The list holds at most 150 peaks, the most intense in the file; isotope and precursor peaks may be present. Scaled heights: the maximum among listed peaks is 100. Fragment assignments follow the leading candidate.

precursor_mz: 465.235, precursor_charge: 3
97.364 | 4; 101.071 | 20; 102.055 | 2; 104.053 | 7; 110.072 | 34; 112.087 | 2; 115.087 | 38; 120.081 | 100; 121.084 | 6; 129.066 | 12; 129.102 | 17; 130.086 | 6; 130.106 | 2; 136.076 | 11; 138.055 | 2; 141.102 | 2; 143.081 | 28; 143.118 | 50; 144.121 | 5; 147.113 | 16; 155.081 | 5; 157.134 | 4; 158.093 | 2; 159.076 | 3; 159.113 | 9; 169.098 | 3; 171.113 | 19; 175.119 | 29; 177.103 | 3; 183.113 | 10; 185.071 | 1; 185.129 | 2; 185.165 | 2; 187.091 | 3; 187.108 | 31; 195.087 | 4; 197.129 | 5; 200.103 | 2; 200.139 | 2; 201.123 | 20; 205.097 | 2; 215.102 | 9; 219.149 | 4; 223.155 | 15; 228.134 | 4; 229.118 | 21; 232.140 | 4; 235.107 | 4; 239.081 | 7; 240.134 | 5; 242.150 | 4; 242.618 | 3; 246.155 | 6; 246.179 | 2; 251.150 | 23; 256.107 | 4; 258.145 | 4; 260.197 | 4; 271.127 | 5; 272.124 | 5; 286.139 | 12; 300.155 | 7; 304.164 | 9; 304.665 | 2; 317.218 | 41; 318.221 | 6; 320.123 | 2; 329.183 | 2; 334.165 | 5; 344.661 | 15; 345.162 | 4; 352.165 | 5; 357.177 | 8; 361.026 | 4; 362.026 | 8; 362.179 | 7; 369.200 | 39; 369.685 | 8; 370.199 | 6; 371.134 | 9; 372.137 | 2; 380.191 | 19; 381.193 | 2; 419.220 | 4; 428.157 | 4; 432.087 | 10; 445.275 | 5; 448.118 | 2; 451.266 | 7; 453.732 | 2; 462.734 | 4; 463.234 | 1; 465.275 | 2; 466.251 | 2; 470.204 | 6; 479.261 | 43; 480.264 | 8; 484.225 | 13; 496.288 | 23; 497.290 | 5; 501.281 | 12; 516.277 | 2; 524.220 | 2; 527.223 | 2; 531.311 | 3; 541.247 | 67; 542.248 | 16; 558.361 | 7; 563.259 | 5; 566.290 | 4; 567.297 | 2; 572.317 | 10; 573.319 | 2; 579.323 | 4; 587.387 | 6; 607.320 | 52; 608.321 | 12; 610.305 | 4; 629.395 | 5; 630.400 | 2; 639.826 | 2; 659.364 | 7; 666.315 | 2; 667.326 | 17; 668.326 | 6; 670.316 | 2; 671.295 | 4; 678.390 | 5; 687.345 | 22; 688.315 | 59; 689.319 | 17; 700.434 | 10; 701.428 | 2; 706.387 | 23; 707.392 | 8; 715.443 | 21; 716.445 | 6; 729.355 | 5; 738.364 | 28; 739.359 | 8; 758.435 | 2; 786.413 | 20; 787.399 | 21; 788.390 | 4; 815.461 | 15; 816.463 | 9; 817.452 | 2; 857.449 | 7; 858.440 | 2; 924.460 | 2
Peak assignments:
y1	175.119
y3	369.200
y4	484.225
y4++	242.618
y5	541.247
y5++	271.127
y6	688.315
y6++	344.661
b2	251.150
b3	380.191
b4	479.261
b4++	240.134
b5	607.320
b5++	304.164
b6	706.387
y1-NH3	158.093
y5-NH3	524.220
y6-NH3	671.295
b3-H2O	362.179
a2	223.155
a4	451.266
a5	579.323
a6	678.390
internal FG-CO	177.103
internal GH	195.087
internal VQ-CO	200.139
internal EV-CO	201.123
internal FG	205.097
internal VQ	228.134
internal EV	229.118
internal FGD	320.123
internal EVQ	357.177
immonium Q	101.071
immonium E	102.055
immonium H	110.072
immonium R-NH3	112.087
immonium F	120.081
immonium F isotope	121.084
b5++ isotope	304.665
y6++ isotope	345.162
b3 isotope	381.193
b4 isotope	480.264
y5 isotope	542.248
b5 isotope	608.321
y6 isotope	689.319
b6 isotope	707.392
Matches:
#1 HIEVQVFGDGHR: 99%
Theoretical neutral mass: 1392.6898 Da; Share of listed intensity explained: 47%; Bonds covered: 9 of 11; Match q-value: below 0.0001; Species: Paracoccus denitrificans; Observed mass: 1392.683 Da; Order taken from the database: H1-I2, G10-H11

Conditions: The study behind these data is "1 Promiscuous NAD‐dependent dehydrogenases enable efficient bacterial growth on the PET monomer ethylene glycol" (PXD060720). In terms of species, the sample is from Paracoccus denitrificans SD1. The sample: material: cells. Proteolysis was carried out with trypsin. For these measurements the instrument was Orbitrap Exploris 480 and fragmentation was done by HCD.